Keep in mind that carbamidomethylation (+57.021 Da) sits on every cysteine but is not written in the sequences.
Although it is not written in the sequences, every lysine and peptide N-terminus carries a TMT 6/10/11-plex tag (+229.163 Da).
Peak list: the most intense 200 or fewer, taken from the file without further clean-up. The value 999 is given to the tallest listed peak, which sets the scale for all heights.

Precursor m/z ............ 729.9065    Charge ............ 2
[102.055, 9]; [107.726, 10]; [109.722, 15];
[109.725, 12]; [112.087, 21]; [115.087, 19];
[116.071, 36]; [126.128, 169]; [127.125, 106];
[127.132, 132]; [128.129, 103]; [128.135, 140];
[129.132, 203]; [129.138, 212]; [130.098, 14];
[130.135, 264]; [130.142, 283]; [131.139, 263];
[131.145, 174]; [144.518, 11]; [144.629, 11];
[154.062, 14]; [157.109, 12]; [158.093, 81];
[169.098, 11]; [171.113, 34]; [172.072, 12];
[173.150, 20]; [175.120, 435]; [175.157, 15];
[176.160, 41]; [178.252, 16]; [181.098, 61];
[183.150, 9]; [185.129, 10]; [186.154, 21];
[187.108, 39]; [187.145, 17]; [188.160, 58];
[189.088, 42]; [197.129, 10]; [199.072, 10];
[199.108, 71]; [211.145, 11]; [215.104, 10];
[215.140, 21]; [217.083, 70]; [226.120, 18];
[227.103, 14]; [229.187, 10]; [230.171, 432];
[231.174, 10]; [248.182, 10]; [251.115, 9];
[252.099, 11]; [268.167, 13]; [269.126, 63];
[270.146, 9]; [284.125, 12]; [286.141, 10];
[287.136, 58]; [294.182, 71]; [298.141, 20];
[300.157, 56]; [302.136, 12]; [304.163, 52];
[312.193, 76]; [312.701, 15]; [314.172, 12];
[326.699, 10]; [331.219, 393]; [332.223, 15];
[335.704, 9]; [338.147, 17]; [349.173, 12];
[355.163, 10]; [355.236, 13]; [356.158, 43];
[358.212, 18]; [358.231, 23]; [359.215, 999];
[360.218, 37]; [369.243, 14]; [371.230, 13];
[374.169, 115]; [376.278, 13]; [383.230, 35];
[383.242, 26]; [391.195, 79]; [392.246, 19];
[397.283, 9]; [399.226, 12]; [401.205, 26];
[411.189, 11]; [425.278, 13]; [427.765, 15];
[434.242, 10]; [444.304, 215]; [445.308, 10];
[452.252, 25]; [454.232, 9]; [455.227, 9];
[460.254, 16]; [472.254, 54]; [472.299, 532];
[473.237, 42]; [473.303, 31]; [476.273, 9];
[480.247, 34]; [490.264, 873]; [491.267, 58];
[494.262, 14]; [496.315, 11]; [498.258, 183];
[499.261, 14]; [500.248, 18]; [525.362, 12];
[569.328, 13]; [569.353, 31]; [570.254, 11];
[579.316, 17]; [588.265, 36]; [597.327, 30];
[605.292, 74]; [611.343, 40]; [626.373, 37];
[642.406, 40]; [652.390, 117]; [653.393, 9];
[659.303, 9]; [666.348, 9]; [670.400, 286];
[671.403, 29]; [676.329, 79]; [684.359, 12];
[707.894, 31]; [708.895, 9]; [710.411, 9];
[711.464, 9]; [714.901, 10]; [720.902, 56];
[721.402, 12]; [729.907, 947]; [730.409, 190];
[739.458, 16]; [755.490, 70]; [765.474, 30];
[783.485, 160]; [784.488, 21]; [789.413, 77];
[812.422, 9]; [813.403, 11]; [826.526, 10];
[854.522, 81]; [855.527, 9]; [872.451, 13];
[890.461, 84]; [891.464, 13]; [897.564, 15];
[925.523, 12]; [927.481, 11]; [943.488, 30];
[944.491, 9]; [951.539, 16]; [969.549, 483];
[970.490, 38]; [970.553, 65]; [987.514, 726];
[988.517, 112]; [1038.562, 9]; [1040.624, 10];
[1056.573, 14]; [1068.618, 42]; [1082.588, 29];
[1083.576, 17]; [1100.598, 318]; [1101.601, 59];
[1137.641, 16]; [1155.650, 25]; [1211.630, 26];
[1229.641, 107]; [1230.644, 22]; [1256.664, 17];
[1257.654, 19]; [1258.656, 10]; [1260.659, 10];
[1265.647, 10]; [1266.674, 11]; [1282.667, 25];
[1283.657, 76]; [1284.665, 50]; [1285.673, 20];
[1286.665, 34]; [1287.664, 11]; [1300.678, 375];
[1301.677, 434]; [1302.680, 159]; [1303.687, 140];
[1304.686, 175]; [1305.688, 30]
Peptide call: ELPTLADVSER [high]
Error: +3.8 ppm; Taxon: Desulfitobacterium hafniense; Neutral mass: 1457.798 Da; Stretches of unproven order: none
Peak assignments: 102.055 -> immonium E; 112.087 -> immonium R-NH3; 126.128 -> reporter; 127.125 -> reporter; 127.132 -> reporter; 128.129 -> reporter; 128.135 -> reporter; 129.132 -> reporter; 129.138 -> reporter; 130.135 -> reporter; 130.142 -> reporter; 131.139 -> reporter; 131.145 -> reporter; 157.109 -> y(1)-H2O; 158.093 -> y(1)-NH3; 169.098 -> internal VS-H2O; 171.113 -> internal PT-CO; 175.120 -> y(1); 181.098 -> internal PT-H2O; 183.150 -> internal LP-CO; 185.129 -> internal LA; 187.108 -> internal VS; 187.145 -> internal TL-CO; 189.088 -> internal SE-CO; 197.129 -> internal TL-H2O; 199.072 -> internal SE-H2O; 199.108 -> internal PT; 211.145 -> internal LP; 215.104 -> internal DV; 215.140 -> internal TL; 217.083 -> internal SE; 230.171 -> tag ion; 231.174 -> tag ion 13C; 284.125 -> internal DVS-H2O; 286.141 -> internal ADV; 287.136 -> y(2)-NH3; 294.182 -> internal LPT-H2O; 300.157 -> internal LAD; 302.136 -> internal DVS; 304.163 -> y(2); 312.193 -> internal LPT; 331.219 -> a(1); 332.223 -> a(1) 13C; 359.215 -> b(1); 360.218 -> b(1) 13C; 374.169 -> y(3)-NH3; 383.230 -> internal PTLA; 391.195 -> y(3); 399.226 -> internal LADV; 401.205 -> internal TLAD; 425.278 -> internal LPTL; 444.304 -> a(2); 445.308 -> a(2) 13C; 472.254 -> y(4)-H2O; 472.299 -> b(2); 473.237 -> y(4)-NH3; 473.303 -> b(2) 13C; 490.264 -> y(4); 491.267 -> y(4) 13C; 494.262 -> y(9)++; 498.258 -> internal PTLAD; 499.261 -> internal PTLAD 13C; 569.353 -> b(3); 588.265 -> y(5)-NH3; 597.327 -> internal PTLADV; 605.292 -> y(5); 642.406 -> a(4); 652.390 -> b(4)-H2O; 653.393 -> b(4)-H2O 13C; 659.303 -> y(6)-NH3; 670.400 -> b(4); 671.403 -> b(4) 13C; 676.329 -> y(6); 720.902 -> precursor-H2O++; 721.402 -> precursor-H2O++ 13C; 729.907 -> precursor++; 730.409 -> precursor++ 13C; 755.490 -> a(5); 765.474 -> b(5)-H2O; 783.485 -> b(5); 784.488 -> b(5) 13C; 789.413 -> y(7); 826.526 -> a(6); 854.522 -> b(6); 855.527 -> b(6) 13C; 872.451 -> y(8)-H2O; 890.461 -> y(8); 891.464 -> y(8) 13C; 951.539 -> b(7)-H2O; 969.549 -> b(7); 970.490 -> y(9)-NH3; 970.553 -> b(7) 13C; 987.514 -> y(9); 988.517 -> y(9) 13C; 1040.624 -> a(8); 1068.618 -> b(8); 1082.588 -> y(10)-H2O; 1083.576 -> y(10)-NH3; 1100.598 -> y(10); 1101.601 -> y(10) 13C; 1137.641 -> b(9)-H2O; 1155.650 -> b(9); 1266.674 -> b(10)-H2O

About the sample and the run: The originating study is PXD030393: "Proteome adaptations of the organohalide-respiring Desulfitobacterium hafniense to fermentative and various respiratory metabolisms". The specimen is from Desulfitobacterium hafniense DCB-2. Sample conditions: strain: DCB-2; material: cells; extract: OFF-Gel peptide fraction; fraction: 01. The protein sample was treated with trypsin for digestion. The mass spectrometer used was Orbitrap Fusion Lumos, with HCD as the fragmentation method.